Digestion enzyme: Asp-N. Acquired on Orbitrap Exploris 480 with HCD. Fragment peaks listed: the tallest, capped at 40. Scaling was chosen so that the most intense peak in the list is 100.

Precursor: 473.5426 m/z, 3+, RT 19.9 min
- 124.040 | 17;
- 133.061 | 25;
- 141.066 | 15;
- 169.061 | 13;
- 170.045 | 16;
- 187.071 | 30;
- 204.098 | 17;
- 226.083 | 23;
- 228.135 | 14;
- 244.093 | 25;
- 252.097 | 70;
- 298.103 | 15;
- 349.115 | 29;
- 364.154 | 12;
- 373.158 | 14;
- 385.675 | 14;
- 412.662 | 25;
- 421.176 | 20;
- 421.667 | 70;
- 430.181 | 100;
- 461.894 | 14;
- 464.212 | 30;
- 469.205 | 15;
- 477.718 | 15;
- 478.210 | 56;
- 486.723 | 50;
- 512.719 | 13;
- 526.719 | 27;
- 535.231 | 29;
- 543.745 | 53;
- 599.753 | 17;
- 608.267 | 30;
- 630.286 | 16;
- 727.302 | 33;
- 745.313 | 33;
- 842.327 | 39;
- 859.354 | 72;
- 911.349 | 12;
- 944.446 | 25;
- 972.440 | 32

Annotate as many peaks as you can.
mz,ion
204.098,y2 +NA
630.286,b5
745.313,b6 +D
373.158,b6 2+
859.354,b7 +N
430.181,b7 2+
972.440,b8 +L
486.723,b8 2+
543.745,b9 2+ +N
608.267,b10 2+ +E
187.071,y2-NH3
727.302,b6-H2O
364.154,b6-H2O 2+
842.327,b7-NH3
421.176,b7-H2O 2+
421.667,b7-NH3 2+
477.718,b8-H2O 2+
478.210,b8-NH3 2+
535.231,b9-NH3 2+
599.753,b10-NH3 2+
944.446,a8
226.083,int. NE-H2O
228.135,int. NL
244.093,int. NE

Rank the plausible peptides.
1. DKRDDDNLNENA - 0.99

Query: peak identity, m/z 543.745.
The ion observed at m/z 543.745 is b9 2+. It represents the first 9 residues (DKRDDDNLN), charge 2+.